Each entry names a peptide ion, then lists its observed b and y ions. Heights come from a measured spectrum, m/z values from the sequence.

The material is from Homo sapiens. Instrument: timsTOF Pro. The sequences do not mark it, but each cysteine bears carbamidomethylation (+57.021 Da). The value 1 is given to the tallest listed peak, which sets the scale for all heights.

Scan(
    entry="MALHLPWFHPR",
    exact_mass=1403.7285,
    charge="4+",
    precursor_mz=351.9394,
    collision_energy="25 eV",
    ms2=[(272.17, 0.84, "y2"), (409.23, 0.77, "y3"), (453.23, 0.56, "b4"), (556.30, 1.00, "y4"), (742.38, 0.14, "y5"), (839.43, 0.29, "y6")]
)

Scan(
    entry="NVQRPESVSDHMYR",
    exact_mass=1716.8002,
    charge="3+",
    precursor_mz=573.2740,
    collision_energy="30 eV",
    ms2=[(303.64, 0.74, "y4++"), (338.18, 0.65, "y2"), (342.18, 0.55, "b3"), (361.16, 0.34, "y5++"), (404.67, 0.56, "y6++"), (454.21, 0.77, "y7++"), (469.22, 0.61, "y3"), (498.28, 0.62, "b4"), (606.28, 1.00, "y4"), (610.77, 0.35, "y10++"), (688.82, 0.79, "y11++"), (721.31, 0.71, "y5"), (724.37, 0.57, "b6"), (752.85, 0.38, "y12++"), (802.39, 0.44, "y13++"), (808.34, 0.60, "y6"), (811.41, 0.36, "b7"), (907.41, 0.13, "y7"), (910.47, 0.13, "b8"), (1123.48, 0.30, "y9"), (1220.54, 0.31, "y10")]
)

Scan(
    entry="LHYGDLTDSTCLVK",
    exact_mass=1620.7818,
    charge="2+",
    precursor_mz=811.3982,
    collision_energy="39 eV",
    ms2=[(246.18, 0.27, "y2"), (251.15, 1.00, "b2"), (359.27, 0.60, "y3"), (414.21, 0.64, "b3"), (471.24, 0.12, "b4"), (519.30, 0.11, "y4"), (586.26, 0.11, "b5"), (620.34, 0.39, "y5"), (699.35, 0.91, "b6"), (707.38, 0.46, "y6"), (800.39, 0.46, "b7"), (822.40, 0.11, "y7"), (915.42, 0.52, "b8"), (923.45, 0.26, "y8"), (1002.45, 0.24, "b9"), (1036.53, 0.87, "y9"), (1103.50, 0.81, "b10"), (1151.56, 0.25, "y10"), (1208.58, 0.15, "y11"), (1263.53, 0.12, "b11"), (1371.65, 0.36, "y12")]
)

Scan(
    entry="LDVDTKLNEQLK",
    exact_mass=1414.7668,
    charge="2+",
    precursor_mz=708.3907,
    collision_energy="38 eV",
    ms2=[(544.26, 0.32, "b5"), (631.34, 0.52, "y5"), (744.43, 1.00, "y6"), (785.44, 0.41, "b7"), (872.52, 0.55, "y7"), (1028.53, 0.31, "b9")]
)

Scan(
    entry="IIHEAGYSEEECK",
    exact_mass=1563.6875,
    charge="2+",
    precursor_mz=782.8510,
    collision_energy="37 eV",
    ms2=[(227.18, 0.30, "b2"), (307.14, 0.43, "y2"), (364.23, 0.96, "b3"), (436.19, 0.38, "y3"), (493.28, 0.38, "b4"), (564.31, 1.00, "b5"), (565.23, 0.08, "y4"), (621.34, 0.68, "b6"), (694.27, 0.09, "y5"), (781.30, 0.33, "y6"), (784.40, 0.08, "b7"), (871.43, 0.08, "b8"), (944.37, 0.19, "y7"), (1001.39, 0.08, "y8"), (1072.43, 0.21, "y9"), (1201.47, 0.42, "y10"), (1258.56, 0.22, "b11"), (1338.53, 0.17, "y11")]
)

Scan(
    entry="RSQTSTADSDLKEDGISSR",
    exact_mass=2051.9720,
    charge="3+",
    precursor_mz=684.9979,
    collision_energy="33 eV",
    ms2=[(349.18, 0.45, "y3"), (446.23, 0.68, "y8++"), (462.27, 0.23, "y4"), (473.25, 0.41, "b4"), (502.77, 0.67, "y9++"), (519.29, 0.70, "y5"), (525.23, 0.15, "b10++"), (560.28, 0.19, "b5"), (560.29, 0.37, "y10++"), (581.77, 0.18, "b11++"), (603.80, 0.67, "y11++"), (634.32, 0.40, "y6"), (645.82, 0.14, "b12++"), (661.32, 0.75, "y12++"), (661.33, 0.28, "b6"), (710.34, 0.14, "b13++"), (763.36, 1.00, "y7"), (767.85, 0.14, "b14++"), (796.36, 0.05, "b15++"), (841.40, 0.24, "y16++"), (847.39, 0.34, "b8"), (891.45, 0.41, "y8"), (934.42, 0.14, "b9"), (939.94, 0.12, "b18++"), (948.94, 0.14, "y18++"), (1004.54, 0.07, "y9"), (1049.45, 0.23, "b10")]
)

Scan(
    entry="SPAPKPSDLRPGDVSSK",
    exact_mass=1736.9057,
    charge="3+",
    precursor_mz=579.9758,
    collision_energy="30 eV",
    ms2=[(256.13, 0.30, "b3"), (321.18, 0.41, "y3"), (420.25, 0.43, "y4"), (479.77, 0.63, "y9++"), (481.28, 0.19, "b5"), (525.29, 0.67, "b10++"), (537.28, 0.15, "y10++"), (580.80, 0.33, "y11++"), (592.29, 0.34, "y6"), (629.33, 1.00, "y12++"), (659.84, 0.95, "b13++"), (689.35, 0.24, "y7"), (693.37, 0.24, "y13++"), (709.38, 0.30, "b14++"), (741.90, 0.25, "y14++"), (752.89, 0.21, "b15++"), (777.42, 0.30, "y15++"), (780.39, 0.42, "b8"), (796.41, 0.29, "b16++"), (958.53, 0.06, "y9"), (1073.56, 0.11, "y10"), (1257.64, 0.06, "y12")]
)

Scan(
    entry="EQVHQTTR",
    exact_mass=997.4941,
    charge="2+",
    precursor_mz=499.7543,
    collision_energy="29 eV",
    ms2=[(258.11, 0.41, "b2"), (377.21, 0.79, "y3"), (505.27, 0.70, "y4"), (622.29, 0.56, "b5"), (642.33, 1.00, "y5"), (723.34, 0.18, "b6"), (741.40, 0.59, "y6"), (824.39, 0.44, "b7")]
)

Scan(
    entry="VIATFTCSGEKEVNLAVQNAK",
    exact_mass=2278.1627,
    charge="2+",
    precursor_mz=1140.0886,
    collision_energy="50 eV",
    ms2=[(332.19, 0.39, "y3"), (385.24, 0.11, "b4"), (460.25, 1.00, "y4"), (532.31, 0.57, "b5"), (559.32, 0.49, "y5"), (630.36, 0.80, "y6"), (633.36, 0.19, "b6"), (743.44, 0.09, "y7"), (793.39, 0.11, "b7"), (857.48, 0.08, "y8"), (880.42, 0.20, "b8"), (956.55, 0.17, "y9"), (1066.49, 0.31, "b10"), (1085.59, 0.46, "y10"), (1323.62, 0.28, "b12"), (1399.75, 0.33, "y13"), (1422.69, 0.08, "b13")]
)

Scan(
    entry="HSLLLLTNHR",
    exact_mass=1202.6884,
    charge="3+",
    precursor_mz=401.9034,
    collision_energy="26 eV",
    ms2=[(225.10, 0.31, "b2"), (312.18, 0.26, "y2"), (338.18, 0.34, "b3"), (426.22, 0.29, "y3"), (451.27, 0.70, "b4"), (527.27, 1.00, "y4"), (564.35, 0.06, "b5"), (640.35, 0.33, "y5"), (753.44, 0.13, "y6")]
)

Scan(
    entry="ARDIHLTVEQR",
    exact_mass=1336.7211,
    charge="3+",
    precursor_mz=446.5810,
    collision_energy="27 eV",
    ms2=[(228.15, 0.08, "b2"), (297.16, 0.03, "b5++"), (303.18, 0.39, "y2"), (343.17, 0.69, "b3"), (353.70, 0.44, "b6++"), (404.23, 0.16, "b7++"), (432.22, 0.15, "y3"), (441.74, 0.17, "y7++"), (453.76, 0.20, "b8++"), (456.26, 0.63, "b4"), (518.28, 0.09, "b9++"), (531.29, 0.44, "y4"), (555.80, 0.21, "y9++"), (593.32, 0.47, "b5"), (632.34, 1.00, "y5"), (706.40, 0.18, "b6"), (745.42, 0.31, "y6"), (882.48, 0.04, "y7"), (1035.56, 0.08, "b9")]
)

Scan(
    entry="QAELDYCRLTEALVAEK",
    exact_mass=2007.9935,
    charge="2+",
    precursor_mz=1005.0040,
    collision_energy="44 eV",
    ms2=[(276.16, 0.33, "y2"), (347.19, 0.47, "y3"), (442.23, 0.77, "b4"), (446.26, 1.00, "y4"), (559.34, 0.34, "y5")]
)

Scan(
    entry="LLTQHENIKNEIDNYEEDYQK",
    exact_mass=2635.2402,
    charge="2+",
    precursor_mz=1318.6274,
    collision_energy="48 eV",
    ms2=[(438.23, 0.52, "y3"), (456.28, 0.87, "b4"), (553.26, 0.64, "y4"), (682.30, 0.84, "y5"), (836.43, 0.18, "b7"), (974.41, 0.75, "y7"), (1088.45, 1.00, "y8"), (1320.69, 0.67, "b11")]
)